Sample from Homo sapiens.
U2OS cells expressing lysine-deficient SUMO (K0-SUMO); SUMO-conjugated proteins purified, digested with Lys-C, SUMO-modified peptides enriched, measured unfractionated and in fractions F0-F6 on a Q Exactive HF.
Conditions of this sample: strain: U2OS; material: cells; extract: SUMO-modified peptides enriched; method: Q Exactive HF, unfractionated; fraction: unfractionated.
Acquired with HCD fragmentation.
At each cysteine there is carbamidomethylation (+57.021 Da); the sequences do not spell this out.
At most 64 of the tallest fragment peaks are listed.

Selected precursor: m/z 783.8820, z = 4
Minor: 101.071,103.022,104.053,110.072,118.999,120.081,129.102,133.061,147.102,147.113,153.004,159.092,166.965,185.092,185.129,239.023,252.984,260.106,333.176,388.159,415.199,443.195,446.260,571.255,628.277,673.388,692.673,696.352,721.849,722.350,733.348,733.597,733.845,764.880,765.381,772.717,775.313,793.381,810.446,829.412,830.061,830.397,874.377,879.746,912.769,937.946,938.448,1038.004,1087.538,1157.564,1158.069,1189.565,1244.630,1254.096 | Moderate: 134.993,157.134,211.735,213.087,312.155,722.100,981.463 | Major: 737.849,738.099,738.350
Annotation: y1 (147.113), y3 (333.176), y4 (446.260), y6 (673.388), y7 (810.446), y11 (1244.630), y12++ (696.352), y13++ (764.880), y16++ (937.946), y17++ (981.463), y18++ (1038.004), y19++ (1087.538), y21++ (1189.565), y21+++ (793.381), y23+++ (879.746), y24+++ (912.769), y26++++ (737.849), b2 (185.129), y1-H2O (129.102), y21-CH4SO++ (1157.564), b7-NH3 (738.350), a2 (157.134), internal-PDV (312.155), internal-PDVM (443.195), internal-PDVMQ (571.255), internal-PDVMQG (628.277), Q immonium (101.071), M immonium (104.053), H immonium (110.072), F immonium (120.081), y26++++ isotope (738.099), y13++ isotope (765.381), y16++ isotope (938.448), y21-CH4SO++ isotope (1158.069)
Interpretation: ALPDVMQGM[+15.9949]VLSSMQHFSEAFHQVLGEK
Confidence: 0.85
Lower-ranked matches: ALPDVM[+15.9949]QGMVLSSMQHFSEAFHQVLGEK 0.10
PTMs: oxidation on M9; Molecular formula: C137H214N36O42S3; Calculated monoisotopic mass: 3131.4878 Da; Precursor mass error: +3.5 ppm; Share of listed intensity explained: 67%; Source protein: BCL11 transcription factor A (BCL11A, Q9H165); Position in protein: 542-569; Taxon: Homo sapiens; Precursor neutral mass: 3131.499 Da; Order not fixed by the main ion series: A1-L2, P3-D4, M6-Q7, G8-M9, S13-Q15, S18-F21, Q23-V24, G26-E27